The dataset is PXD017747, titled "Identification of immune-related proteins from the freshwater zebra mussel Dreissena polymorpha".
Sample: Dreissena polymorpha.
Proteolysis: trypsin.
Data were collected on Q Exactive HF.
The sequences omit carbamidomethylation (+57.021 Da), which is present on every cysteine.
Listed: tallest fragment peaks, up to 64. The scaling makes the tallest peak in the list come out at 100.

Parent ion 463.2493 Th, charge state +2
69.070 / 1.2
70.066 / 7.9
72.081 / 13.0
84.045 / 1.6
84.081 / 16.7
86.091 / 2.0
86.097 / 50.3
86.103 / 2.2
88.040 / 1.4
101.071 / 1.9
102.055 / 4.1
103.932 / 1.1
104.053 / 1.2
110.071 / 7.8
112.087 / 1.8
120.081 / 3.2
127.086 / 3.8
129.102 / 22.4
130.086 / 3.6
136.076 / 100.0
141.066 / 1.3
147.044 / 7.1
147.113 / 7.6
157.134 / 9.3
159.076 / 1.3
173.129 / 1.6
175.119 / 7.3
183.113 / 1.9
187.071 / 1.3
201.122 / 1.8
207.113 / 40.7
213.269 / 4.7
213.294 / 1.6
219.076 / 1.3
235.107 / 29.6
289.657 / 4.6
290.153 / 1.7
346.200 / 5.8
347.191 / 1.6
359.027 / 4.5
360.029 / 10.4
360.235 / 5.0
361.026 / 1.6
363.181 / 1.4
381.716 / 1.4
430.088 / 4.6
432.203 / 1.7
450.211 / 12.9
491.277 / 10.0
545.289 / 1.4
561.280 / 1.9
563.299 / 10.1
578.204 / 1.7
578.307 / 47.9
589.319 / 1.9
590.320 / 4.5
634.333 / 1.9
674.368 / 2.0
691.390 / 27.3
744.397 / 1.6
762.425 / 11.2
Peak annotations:
* 147.113 = y1 +K
* 360.235 = y3 +GR
* 491.277 = y4 +M
* 578.307 = y5 +S
* 289.657 = y5²⁺
* 691.390 = y6 +I
* 346.200 = y6²⁺
* 762.425 = y7 +A
* 381.716 = y7²⁺
* 235.107 = b2 +YA
* 129.102 = y1-H2O
* 130.086 = y1-NH3
* 561.280 = y5-NH3
* 674.368 = y6-NH3
* 207.113 = a2
* 173.129 = internal IS-CO
* 183.113 = internal IS-H2O
* 201.122 = internal IS
* 432.203 = internal SMGR
* 84.081 = immonium K-NH3
* 86.097 = immonium L/I
* 104.053 = immonium M
* 112.087 = immonium R-NH3
* 136.076 = immonium Y
Plausible peptides:
#1 YAISMGRK: 0.99
Calculated mass: 924.4851 Da
Explained intensity: 73%
Cleavages seen: 6 of 7
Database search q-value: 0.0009
Organism: Dreissena polymorpha
Neutral mass: 924.484 Da
Order taken from the database: G6-R7